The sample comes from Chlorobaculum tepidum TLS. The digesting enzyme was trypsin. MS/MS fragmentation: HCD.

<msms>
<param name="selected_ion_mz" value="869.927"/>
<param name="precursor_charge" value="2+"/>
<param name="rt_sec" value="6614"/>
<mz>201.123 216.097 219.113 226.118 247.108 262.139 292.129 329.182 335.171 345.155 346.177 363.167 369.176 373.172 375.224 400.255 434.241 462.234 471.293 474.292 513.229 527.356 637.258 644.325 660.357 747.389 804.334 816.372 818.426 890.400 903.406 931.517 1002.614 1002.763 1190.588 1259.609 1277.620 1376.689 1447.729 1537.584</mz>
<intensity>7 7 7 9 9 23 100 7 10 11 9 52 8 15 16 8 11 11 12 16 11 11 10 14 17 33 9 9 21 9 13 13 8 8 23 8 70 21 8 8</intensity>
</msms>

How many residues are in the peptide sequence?
Peptide length = 18 residues.

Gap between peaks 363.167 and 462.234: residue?
They sit 99.067 apart, and that matches valine (V) (residue mass 99.068).

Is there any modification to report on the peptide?
No, nothing to report.

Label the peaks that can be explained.
262.139 [y2 +DK], 375.224 [y3 +I], 474.292 [y4 +V], 660.357 [y6 +GE], 747.389 [y7 +S], 818.426 [y8 +A], 931.517 [y9 +L], 1190.588 [y12 +GSD], 1277.620 [y13 +S], 1376.689 [y14 +V], 1447.729 [y15 +A], 292.129 [b3 +SGF], 363.167 [b4 +A], 462.234 [b5 +V], 1259.609 [y13-H2O], 345.155 [b4-H2O], 335.171 [a4], 434.241 [a5], 216.097 [internal ASG], 219.113 [internal FA], 329.182 [internal LASG], 373.172 [internal GSDL]

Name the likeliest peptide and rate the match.
SGFAVSGSDLASGEVIDK
Certainty: 0.99

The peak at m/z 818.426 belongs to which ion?
m/z 818.426 is labelled y8, which refers to the last 8 residues (ASGEVIDK), charge 1+.

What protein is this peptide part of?
UDP-N-acetylmuramate--L-alanine ligase (murC, Q8KGD5), residues 32 to 49.

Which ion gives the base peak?
It is b3 at m/z 292.129: the first 3 residues (SGF), charge 1+.